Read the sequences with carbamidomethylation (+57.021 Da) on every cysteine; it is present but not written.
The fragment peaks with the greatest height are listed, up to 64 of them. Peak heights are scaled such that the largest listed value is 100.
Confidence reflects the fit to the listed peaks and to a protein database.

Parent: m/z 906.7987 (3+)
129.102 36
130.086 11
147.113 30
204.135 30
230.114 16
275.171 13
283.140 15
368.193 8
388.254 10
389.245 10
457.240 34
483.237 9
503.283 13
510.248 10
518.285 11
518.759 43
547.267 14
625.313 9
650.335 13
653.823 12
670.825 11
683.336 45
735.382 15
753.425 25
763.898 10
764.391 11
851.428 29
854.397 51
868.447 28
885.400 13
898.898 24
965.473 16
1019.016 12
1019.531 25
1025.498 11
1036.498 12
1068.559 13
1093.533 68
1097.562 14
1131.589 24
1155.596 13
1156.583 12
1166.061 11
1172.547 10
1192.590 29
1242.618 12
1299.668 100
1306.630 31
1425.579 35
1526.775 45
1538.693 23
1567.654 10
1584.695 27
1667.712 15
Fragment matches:
mz,ion
147.113,y1
204.135,y2
275.171,y3
388.254,y4
503.283,y5
753.425,y7
868.447,y8
1068.559,y10
1155.596,y11
1242.618,y12
1299.668,y13
650.335,y13++
735.382,y15++
1526.775,y16
763.898,y16++
1131.589,y24++
457.240,b5
683.336,b7
851.428,b9
965.473,b10
483.237,b10++
1036.498,b11
518.759,b11++
1093.533,b12
547.267,b12++
1192.590,b13
625.313,b14++
1306.630,b15
653.823,b15++
1166.061,b25++
129.102,y1-H2O
130.086,y1-NH3
368.193,b4-H2O
510.248,b11-NH3++
283.140,internal PAN
Match: KGAEAPEPANAGVGGIGSSSIDHIDIAGK (99%)
Bond coverage: 20 of 28
Source protein: Organic solvent tolerance-like N-terminal domain-containing protein (BruAb1_0152, Q57FM0)
Position in protein: 90-118
Precursor neutral mass: 2717.374 Da
Order taken from the database: K1-A5, P6-E7, P8-A9, S20-I21, H23-I24

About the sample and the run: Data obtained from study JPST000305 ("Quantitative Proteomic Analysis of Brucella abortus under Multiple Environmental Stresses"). Biological source: Brucella abortus. Conditions of this sample: strain: 104-M; material: cells. The peptides result from digestion with trypsin. Instrument of acquisition: Q Exactive.